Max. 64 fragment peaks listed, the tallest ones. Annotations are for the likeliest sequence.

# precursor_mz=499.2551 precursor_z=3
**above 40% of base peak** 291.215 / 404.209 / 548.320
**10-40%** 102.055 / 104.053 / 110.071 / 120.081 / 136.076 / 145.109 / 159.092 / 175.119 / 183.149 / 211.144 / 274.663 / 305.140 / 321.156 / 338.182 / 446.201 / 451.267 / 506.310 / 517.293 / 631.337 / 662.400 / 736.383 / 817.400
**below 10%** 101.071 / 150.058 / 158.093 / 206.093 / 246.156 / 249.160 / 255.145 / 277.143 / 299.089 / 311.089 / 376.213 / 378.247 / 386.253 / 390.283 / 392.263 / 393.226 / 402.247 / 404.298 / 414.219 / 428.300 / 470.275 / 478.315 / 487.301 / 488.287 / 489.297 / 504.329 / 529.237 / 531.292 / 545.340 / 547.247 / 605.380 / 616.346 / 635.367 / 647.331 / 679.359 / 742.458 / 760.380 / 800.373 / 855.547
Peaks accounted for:
175.119  y_1 +R
338.182  y_2 +Y
451.267  y_3 +I
548.320  y_4 +P
274.663  y_4^2+
679.359  y_5 +M
736.383  y_6 +G
305.140  b_1 +(itraq4)-C(cam)
404.209  b_2 +V
517.293  b_3 +L
631.337  b_4 +N
760.380  b_5 +E
817.400  b_6 +G
158.093  y_1-17
321.156  y_2-17
531.292  y_4-17
800.373  b_6-17
277.143  a_1
376.213  a_2
489.297  a_3
183.149  internal PI-28
211.144  internal PI
102.055  imm E
104.053  imm M
136.076  imm Y
145.109  intact tag
Top candidate: (itraq4)-C(cam)VLNEGMPIYR
Estimated probability: 99%
Formula: C62[13C]3H106N17[15N]O18S2
Precursor mass error: -0.7 ppm
Explained intensity: 64%
Bonds covered: 10 of 10
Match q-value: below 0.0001
Observed mass: 1494.743 Da
Order not fixed by the main ion series: none

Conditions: The material is from Mus musculus. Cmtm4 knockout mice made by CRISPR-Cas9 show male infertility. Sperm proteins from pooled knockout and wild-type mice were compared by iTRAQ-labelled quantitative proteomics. Experimental condition: material: sperm; itraq mix: Cmtm4 knockout and wild type. The enzyme used for digestion was trypsin. Data were collected on Q Exactive.